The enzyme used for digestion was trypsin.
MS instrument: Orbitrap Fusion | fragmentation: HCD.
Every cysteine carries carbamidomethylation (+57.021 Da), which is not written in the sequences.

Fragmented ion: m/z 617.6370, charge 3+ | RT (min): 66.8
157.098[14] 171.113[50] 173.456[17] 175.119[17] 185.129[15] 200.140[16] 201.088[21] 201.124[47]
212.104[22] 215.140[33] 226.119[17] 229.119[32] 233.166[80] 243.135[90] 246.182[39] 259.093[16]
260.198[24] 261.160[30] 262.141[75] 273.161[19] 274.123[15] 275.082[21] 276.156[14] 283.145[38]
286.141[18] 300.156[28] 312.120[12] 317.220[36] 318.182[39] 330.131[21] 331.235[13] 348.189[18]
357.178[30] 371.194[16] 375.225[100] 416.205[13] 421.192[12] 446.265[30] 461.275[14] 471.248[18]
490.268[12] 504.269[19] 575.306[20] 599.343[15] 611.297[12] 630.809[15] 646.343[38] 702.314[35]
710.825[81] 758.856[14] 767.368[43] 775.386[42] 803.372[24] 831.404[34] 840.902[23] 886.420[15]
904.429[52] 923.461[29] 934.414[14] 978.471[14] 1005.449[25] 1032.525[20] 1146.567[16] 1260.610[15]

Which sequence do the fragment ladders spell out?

At charge 3+, a precursor m/z of 617.6370 gives a neutral mass of 1849.889 Da.

Stepping through the y ions from the C-terminus, beginning from water plus a proton (19.018):
y2 246.182: +227.164 = a gap that fits K + V (order open)
y3 317.220: +71.038 = A
y4 446.265: +129.045 = E
y5 575.306: +129.041 = E
y6 646.343: +71.037 = A
y7 775.386: +129.043 = E
y8 904.429: +129.043 = E
y9 1032.525: +128.096 = K
y10 1146.567: +114.042 = N
y11 1260.610: +114.043 = N
Remainder from the last y ion to MH+: 590.29 = a gap (residues unknown)

Beginning at a proton (1.007), read the b ions from the N-terminus:
b2 171.113: +170.106 = a gap that fits A + V, or G + L/I (order open)
b3 318.182: +147.069 = F

The complement of y 1260.610 lies 273.11 from b 318.182: a gap that fits C(+57.02) + L/I, or S + W (order open)

These singly charged ions give only part of the sequence: <gap 170.106>F<gap 273.11>NNKEEAEEA<gap 227.164>.

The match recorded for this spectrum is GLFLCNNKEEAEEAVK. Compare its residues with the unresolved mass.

170.106 = GL (calculated 170.106)
273.11 = LC[+57.0215] (calculated 273.115)
227.164 = VK (calculated 227.163)
The whole peptide comes to 1849.888 Da, against 1849.889 measured.

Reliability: 99%
Fragment matches:
171.113 b2
246.182 y2
300.156 int(EAV)
312.120 int(EEA-H2O)
317.220 y3
318.182 b3
330.131 int(EEA)
421.192 int(FLC)
446.265 y4
575.306 y5
630.809 y11++
646.343 y6
702.314 y12-NH3++
710.825 y12++
758.856 y13-NH3++
767.368 y13++
775.386 y7
803.372 b14++
840.902 y14++
886.420 y8-H2O
904.429 y8
1032.525 y9
1146.567 y10
1260.610 y11